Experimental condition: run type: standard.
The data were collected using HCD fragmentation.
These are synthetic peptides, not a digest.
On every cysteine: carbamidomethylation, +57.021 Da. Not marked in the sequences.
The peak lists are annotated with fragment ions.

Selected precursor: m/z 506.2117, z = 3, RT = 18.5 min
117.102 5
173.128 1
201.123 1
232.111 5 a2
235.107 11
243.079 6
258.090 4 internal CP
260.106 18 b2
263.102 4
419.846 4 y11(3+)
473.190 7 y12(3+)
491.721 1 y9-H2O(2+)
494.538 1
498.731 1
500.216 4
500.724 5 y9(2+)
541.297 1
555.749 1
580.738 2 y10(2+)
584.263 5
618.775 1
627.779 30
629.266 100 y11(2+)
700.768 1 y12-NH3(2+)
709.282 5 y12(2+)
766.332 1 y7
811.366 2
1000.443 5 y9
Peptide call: VCPCPHGMACTAR 0.90
Chemical formula: C59H97N21O18S4 | Monoisotopic mass: 1515.6203 Da | Intensity explained: 68%